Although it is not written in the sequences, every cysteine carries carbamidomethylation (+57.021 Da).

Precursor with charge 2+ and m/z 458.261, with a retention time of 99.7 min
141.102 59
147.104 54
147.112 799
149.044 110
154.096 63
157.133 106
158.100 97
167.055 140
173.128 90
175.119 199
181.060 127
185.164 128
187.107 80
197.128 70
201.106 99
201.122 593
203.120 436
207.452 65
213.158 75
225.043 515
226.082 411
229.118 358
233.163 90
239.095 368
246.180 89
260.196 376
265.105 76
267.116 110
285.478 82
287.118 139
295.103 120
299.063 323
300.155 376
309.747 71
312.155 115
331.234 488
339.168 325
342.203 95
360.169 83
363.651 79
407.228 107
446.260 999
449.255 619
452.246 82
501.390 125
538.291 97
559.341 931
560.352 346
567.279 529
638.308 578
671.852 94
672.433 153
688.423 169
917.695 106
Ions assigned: 147.112 -> y1, 260.196 -> y2, 331.234 -> y3, 446.260 -> y4, 559.341 -> y5, 672.433 -> y6, 226.082 -> b2-18, 339.168 -> b3-18, 452.246 -> b4-18, 567.279 -> b5-18, 638.308 -> b6-18, 449.255 -> precursor-18^2, 201.122 -> internal-DI-28, 229.118 -> internal-DI, 300.155 -> internal-IDA, 342.203 -> internal-DII
Possible identities: {"QDIIDALK": "99%"}
Mods: none
Elemental formula: C40H70N10O14
Calculated monoisotopic mass: 914.5073 Da
Intensity explained: 59%
Cleavages seen: 6 of 7
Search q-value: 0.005
Observed mass: 914.507 Da

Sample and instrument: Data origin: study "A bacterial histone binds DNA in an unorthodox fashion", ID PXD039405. Sample conditions: organism: Bdellovibrio bacteriovorus; material: cells; extract: whole cell extract; method: Q Exactive, HCD, 120 min gradient. Protein cleavage by trypsin. Fragmentation: HCD.